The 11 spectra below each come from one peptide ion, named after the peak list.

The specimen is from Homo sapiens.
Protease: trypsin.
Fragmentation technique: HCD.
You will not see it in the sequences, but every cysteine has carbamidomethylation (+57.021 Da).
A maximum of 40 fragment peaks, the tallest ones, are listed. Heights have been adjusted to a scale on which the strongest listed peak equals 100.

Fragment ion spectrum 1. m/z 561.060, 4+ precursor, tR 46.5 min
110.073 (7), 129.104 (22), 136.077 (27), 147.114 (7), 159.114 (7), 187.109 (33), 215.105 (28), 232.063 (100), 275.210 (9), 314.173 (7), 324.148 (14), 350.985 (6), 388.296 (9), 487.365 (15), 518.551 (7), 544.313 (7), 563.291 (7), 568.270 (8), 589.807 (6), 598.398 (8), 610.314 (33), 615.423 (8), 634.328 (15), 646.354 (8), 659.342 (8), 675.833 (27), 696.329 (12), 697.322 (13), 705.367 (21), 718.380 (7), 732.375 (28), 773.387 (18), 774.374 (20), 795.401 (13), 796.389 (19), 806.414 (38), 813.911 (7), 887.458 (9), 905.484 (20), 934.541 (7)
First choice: GDIRPAIETHEMLYQVIKK
Confidence: probable
Competing matches: none in contention
Mods: none
From protein: ER degradation-enhancing alpha-mannosidase-like protein 3 (EDEM3, Q9BZQ6)
Protein positions: 363-381
Ions assigned: y1 at 147.11, y2 at 275.21, y3 at 388.30, y4 at 487.37, y5 at 615.42, b11++ at 610.31, b12++ at 675.83, b13++ at 732.38, b14++ at 813.91, y1-H2O at 129.10, y5-NH3 at 598.40, internal-AIE at 314.17, imm H at 110.07, imm Y at 136.08

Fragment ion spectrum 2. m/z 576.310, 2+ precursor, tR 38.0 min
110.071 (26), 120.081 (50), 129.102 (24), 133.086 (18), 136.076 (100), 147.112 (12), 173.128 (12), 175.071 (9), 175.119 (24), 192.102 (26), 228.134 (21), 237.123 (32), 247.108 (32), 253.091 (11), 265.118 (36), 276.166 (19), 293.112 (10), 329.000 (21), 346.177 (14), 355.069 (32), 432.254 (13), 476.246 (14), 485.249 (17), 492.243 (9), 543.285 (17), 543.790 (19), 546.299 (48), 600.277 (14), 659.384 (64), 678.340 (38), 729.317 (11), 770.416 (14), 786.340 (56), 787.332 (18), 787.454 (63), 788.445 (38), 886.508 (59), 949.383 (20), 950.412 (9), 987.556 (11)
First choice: YTVQINSIGR as its M+1 isotope
Confidence: probable
Competing matches: none in contention
Mods: none
From protein: Arachidonate 12-lipoxygenase, 12R-type (ALOX12B, O75342)
Protein positions: 433-442
Ions assigned: y1 at 175.12, y4 at 432.25, y5 at 546.30, y6 at 659.38, y8 at 886.51, y9 at 987.56, b2 at 265.12, b4 at 492.24, y7-NH3 at 770.42, b2-H2O at 247.11, b3-H2O at 346.18, a2 at 237.12, internal-VQ at 228.13, imm Y at 136.08

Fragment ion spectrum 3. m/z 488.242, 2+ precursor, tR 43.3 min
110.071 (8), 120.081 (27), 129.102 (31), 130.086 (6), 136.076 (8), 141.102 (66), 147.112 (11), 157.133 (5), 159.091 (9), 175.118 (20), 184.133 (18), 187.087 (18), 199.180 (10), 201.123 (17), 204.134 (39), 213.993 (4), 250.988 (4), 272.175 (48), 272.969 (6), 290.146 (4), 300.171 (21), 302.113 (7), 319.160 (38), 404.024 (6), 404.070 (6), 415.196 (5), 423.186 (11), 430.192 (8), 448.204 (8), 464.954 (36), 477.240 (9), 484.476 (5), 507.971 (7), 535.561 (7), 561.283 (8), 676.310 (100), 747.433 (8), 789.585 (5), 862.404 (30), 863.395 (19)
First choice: LWDLEN[Deamidated]GK
Confidence: confident
Competing matches: none in contention
Mods: deamidation on N6
From protein: Superkiller complex protein 8 (SKIC8, Q9GZS3)
Protein positions: 90-97
Ions assigned: y1 at 147.11, y2 at 204.13, y3 at 319.16, y4 at 448.20, y5 at 561.28, y6 at 676.31, y7 at 862.40, b2 at 300.17, b3 at 415.20, y1-H2O at 129.10, y1-NH3 at 130.09, y4-H2O at 430.19, y7-NH3++ at 423.19, a2 at 272.18, internal-WD at 302.11, imm W at 159.09

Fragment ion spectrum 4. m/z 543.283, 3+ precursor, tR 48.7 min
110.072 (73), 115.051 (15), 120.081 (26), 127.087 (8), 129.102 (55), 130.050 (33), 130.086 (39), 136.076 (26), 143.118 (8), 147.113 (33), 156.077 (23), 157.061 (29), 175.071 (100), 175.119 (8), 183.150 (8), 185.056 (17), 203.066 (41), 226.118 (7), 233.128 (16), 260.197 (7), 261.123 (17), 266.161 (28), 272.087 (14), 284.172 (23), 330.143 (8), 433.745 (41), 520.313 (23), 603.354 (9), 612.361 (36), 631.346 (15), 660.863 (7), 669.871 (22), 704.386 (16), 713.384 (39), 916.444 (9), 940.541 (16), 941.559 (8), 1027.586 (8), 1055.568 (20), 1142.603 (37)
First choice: DSSDSELLRDILHK
Confidence: probable
Competing matches: none in contention
Mods: none
From protein: Protein-lysine N-methyltransferase EEF2KMT (EEF2KMT, Q96G04)
Protein positions: 40-53
Ions assigned: y1 at 147.11, y2 at 284.17, y10++ at 612.36, y11++ at 669.87, y12++ at 713.38, b2 at 203.07, y1-H2O at 129.10, y1-NH3 at 130.09, y2-H2O at 266.16, y10-H2O++ at 603.35, y11-H2O++ at 660.86, y12-H2O++ at 704.39, b2-H2O at 185.06, b3-H2O at 272.09, a2 at 175.07, imm H at 110.07

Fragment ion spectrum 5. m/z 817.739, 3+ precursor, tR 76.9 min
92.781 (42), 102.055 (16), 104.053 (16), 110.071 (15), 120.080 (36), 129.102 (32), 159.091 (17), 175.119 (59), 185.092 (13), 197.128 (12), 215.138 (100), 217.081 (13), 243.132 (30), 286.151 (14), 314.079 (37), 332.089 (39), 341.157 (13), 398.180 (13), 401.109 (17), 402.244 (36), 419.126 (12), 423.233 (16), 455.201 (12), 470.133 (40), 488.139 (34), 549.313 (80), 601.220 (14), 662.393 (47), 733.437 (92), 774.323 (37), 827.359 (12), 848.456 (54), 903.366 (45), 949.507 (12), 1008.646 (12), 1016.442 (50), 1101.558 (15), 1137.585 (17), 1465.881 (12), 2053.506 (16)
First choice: ELMGPWNKDEISTTDAIFVQR as its M+1 isotope
Confidence: probable
Competing matches: none in contention
Mods: none
From protein: Plasminogen activator inhibitor 1 (SERPINE1, P05121)
Protein positions: 104-124
Ions assigned: y1 at 175.12, y3 at 402.24, y4 at 549.31, y5 at 662.39, y6 at 733.44, y7 at 848.46, y8 at 949.51, y10 at 1137.59, b2 at 243.13, y2-NH3 at 286.15, a1 at 102.06, a2 at 215.14, internal-TD at 217.08, internal-GPW at 341.16, internal-PWN at 398.18, internal-GPWN at 455.20, imm M at 104.05, imm F at 120.08, imm W at 159.09

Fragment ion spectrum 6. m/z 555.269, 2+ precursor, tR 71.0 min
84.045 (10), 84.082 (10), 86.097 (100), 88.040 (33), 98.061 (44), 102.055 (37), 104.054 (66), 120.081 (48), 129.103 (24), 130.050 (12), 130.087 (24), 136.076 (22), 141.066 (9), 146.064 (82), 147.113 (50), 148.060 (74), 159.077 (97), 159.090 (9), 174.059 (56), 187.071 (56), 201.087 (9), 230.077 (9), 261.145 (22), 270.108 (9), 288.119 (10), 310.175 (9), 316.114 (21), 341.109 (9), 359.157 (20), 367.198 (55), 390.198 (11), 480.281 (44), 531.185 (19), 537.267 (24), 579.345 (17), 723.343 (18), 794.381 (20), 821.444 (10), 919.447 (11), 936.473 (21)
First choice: [Acetyl]-MDNQVLGYK
Confidence: confident
Competing matches: none in contention
Mods: acetylation on the N-terminus
From protein: Dematin (DMTN, Q08495)
Protein positions: 34-42
Ions assigned: y1 at 147.11, y2 at 310.18, y3 at 367.20, y4 at 480.28, y5 at 579.35, y7 at 821.44, y8 at 936.47, b1 at 174.06, b4 at 531.19, y1-H2O at 129.10, y1-NH3 at 130.09, y8-NH3 at 919.45, a1 at 146.06, internal-DN at 230.08, imm Q-NH3 at 84.05, imm K-NH3 at 84.08, imm L/I at 86.10, imm D at 88.04, imm M at 104.05, imm Y at 136.08

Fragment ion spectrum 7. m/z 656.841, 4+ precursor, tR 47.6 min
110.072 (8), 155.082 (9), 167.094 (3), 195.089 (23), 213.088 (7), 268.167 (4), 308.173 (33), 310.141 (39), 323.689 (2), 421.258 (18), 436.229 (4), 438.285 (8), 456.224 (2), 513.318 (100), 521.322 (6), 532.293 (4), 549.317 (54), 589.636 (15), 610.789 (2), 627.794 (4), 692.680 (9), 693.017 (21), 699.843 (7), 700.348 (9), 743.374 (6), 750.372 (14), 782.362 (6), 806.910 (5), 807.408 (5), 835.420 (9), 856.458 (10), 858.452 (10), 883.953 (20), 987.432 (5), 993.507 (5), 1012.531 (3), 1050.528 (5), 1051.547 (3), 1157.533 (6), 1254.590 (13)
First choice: GHLLQPPDPGLTSNFGHLDDPGLAR
Confidence: confident
Competing matches: none in contention
Mods: none
From protein: Transcription factor ETV7 (ETV7, Q9Y603)
Protein positions: 157-181
Ions assigned: y5 at 513.32, y7 at 743.37, y8 at 856.46, y13++ at 699.84, y14++ at 750.37, y15++ at 806.91, y16++ at 835.42, y17++ at 883.95, y17+++ at 589.64, y20+++ at 692.68, b2 at 195.09, b3 at 308.17, b4 at 421.26, b5 at 549.32, b6++ at 323.69, b8 at 858.45, b10 at 1012.53, b5-NH3 at 532.29, b16-H2O++ at 807.41, a2 at 167.09, a5 at 521.32, internal-PG at 155.08, internal-PD at 213.09, internal-PGL at 268.17, internal-PPD at 310.14, imm H at 110.07, y20+++ M+1 at 693.02, y13++ M+1 at 700.35

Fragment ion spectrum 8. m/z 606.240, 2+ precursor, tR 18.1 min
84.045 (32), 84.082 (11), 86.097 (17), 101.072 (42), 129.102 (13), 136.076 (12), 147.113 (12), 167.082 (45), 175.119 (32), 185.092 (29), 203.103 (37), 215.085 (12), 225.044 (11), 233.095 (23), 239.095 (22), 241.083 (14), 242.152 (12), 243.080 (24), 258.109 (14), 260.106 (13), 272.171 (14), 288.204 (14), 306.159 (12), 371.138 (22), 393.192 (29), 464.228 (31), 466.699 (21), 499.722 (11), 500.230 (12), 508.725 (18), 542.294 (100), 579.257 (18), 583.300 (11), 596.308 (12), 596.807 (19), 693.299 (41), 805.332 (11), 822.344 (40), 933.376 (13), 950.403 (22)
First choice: EMQENDASMR as its M+1 isotope
Confidence: probable
Competing matches: none in contention
Mods: none
From protein: Cytochrome b-c1 complex subunit 1, mitochondrial (UQCRC1, P31930)
Protein positions: 171-180
Ions assigned: y1 at 175.12, y2 at 306.16, y3 at 393.19, y4 at 464.23, y5 at 579.26, y6 at 693.30, y7 at 822.34, y8 at 950.40, y8-NH3 at 933.38, y8-H2O++ at 466.70, b2-H2O at 243.08, b3-H2O at 371.14, a2 at 233.10, imm E-H2O at 84.05, imm Q at 101.07

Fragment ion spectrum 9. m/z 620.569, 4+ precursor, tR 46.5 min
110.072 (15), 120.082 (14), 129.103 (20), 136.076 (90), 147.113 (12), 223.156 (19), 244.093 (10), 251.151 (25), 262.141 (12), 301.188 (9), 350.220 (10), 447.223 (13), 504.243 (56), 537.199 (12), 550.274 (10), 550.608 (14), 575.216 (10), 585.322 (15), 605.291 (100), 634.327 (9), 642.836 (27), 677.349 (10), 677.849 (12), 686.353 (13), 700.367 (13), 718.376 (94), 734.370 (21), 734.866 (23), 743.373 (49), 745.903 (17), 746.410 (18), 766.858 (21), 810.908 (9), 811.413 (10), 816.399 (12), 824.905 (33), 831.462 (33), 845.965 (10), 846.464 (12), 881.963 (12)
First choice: HIVKTVDFTQDSNYLLTGGQDK
Confidence: confident
Competing matches: none in contention
Mods: none
From protein: Serine-threonine kinase receptor-associated protein (STRAP, Q9Y3F4)
Protein positions: 101-122
Ions assigned: y1 at 147.11, y2 at 262.14, y4 at 447.22, y5 at 504.24, y6 at 605.29, y7 at 718.38, y8 at 831.46, b2 at 251.15, b3 at 350.22, b10++ at 585.32, b11++ at 642.84, b12++ at 686.35, b13++ at 743.37, b14++ at 824.91, b14+++ at 550.27, y1-H2O at 129.10, y7-H2O at 700.37, b11-NH3++ at 634.33, b12-H2O++ at 677.35, b13-H2O++ at 734.37, b13-NH3++ at 734.87, b14-NH3++ at 816.40, a2 at 223.16, internal-QD at 244.09, imm H at 110.07, imm F at 120.08, imm Y at 136.08, b14+++ M+1 at 550.61, b12-H2O++ M+1 at 677.85

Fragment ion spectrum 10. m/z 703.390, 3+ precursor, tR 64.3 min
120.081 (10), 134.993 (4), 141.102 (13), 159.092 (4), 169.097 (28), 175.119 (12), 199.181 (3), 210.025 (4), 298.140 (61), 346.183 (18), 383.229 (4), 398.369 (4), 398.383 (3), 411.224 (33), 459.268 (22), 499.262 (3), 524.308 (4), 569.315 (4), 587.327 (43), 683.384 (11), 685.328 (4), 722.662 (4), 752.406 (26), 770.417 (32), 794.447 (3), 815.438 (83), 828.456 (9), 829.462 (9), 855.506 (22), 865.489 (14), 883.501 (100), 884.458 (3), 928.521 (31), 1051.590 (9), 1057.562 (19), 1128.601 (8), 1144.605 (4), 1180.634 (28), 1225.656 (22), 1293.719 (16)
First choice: VRQDLASLPAELIN[Deamidated]QIGNR
Confidence: confident
Competing matches: none in contention
Mods: deamidation on N14
From protein: Nucleus accumbens-associated protein 1 (NACC1, Q96RE7)
Protein positions: 336-354
Ions assigned: y1 at 175.12, y3 at 346.18, y4 at 459.27, y5 at 587.33, y7 at 815.44, y8 at 928.52, y9 at 1057.56, y10 at 1128.60, y11 at 1225.66, b4 at 499.26, b6 at 683.38, b7 at 770.42, b8 at 883.50, b10 at 1051.59, b11 at 1180.63, b12 at 1293.72, y6-NH3 at 685.33, b2-NH3++ at 120.08, b7-H2O at 752.41, b8-H2O at 865.49, a8 at 855.51, internal-PA-CO at 141.10, internal-PA at 169.10, internal-PAE at 298.14, internal-LPAE at 411.22, internal-PAELI at 524.31

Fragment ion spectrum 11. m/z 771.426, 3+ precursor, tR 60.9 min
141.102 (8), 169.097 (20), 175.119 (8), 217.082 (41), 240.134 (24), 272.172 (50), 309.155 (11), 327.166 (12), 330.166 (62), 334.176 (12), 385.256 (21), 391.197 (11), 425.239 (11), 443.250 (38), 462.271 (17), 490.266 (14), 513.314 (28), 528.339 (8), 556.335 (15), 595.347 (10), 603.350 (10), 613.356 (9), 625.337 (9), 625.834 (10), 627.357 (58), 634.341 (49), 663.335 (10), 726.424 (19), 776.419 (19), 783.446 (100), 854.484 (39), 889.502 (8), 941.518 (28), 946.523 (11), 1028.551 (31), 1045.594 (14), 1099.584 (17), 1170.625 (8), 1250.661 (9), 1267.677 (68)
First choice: SEILLGYLGVPAASSAGVNGALPR
Confidence: confident
Competing matches: none in contention
Mods: none
From protein: Mitoguardin 2 (MIGA2, Q7L4E1)
Protein positions: 561-584
Ions assigned: y1 at 175.12, y2 at 272.17, y3 at 385.26, y5 at 513.31, y6 at 627.36, y7 at 726.42, y8 at 783.45, y9 at 854.48, y10 at 941.52, y11 at 1028.55, y12 at 1099.58, y13 at 1170.63, y14 at 1267.68, y14++ at 634.34, b2 at 217.08, b3 at 330.17, b4 at 443.25, b5 at 556.34, b6 at 613.36, b7 at 776.42, b8 at 889.50, b9 at 946.52, b10 at 1045.59, y14-H2O++ at 625.34, y14-NH3++ at 625.83, b4-H2O at 425.24, b6-H2O at 595.35, a5 at 528.34, internal-PA-CO at 141.10, internal-PA at 169.10, internal-PAA at 240.13, internal-PAAS at 327.17, internal-LGY at 334.18, internal-GYLG at 391.20